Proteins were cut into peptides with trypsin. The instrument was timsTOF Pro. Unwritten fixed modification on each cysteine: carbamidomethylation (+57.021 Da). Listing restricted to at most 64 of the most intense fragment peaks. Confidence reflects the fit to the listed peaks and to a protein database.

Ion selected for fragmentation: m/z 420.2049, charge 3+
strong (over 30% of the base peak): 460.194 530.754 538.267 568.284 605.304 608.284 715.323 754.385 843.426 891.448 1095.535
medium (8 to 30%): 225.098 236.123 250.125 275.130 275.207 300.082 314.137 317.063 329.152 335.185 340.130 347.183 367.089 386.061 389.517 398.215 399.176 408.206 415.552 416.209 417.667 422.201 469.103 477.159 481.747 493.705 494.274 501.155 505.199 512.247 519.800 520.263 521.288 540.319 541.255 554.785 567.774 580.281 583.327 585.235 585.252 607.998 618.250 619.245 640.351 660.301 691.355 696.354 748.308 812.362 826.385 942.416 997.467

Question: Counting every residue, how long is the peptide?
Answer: Number of residues: 10.

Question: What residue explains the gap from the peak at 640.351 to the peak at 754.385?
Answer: Here the gap is 114.034, a match for asparagine (N) with its residue mass of 114.043.

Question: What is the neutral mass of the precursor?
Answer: Subtract 1.00728 from the m/z and multiply the result by 3: 1257.593 Da.

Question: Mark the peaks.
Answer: y3 (398.22); y5 (640.35); y6 (754.39); y7 (891.45); y9 (1095.54); b6 (748.31); y4-17 (494.27); internal FHN (399.18)

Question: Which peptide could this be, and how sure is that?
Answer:
* YGFHNEINHK - 98%

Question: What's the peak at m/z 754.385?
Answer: m/z 754.385 is labelled y6, which refers to the last 6 residues (NEINHK), charge 1+.

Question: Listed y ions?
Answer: y3, y5, y6, y7 and y9.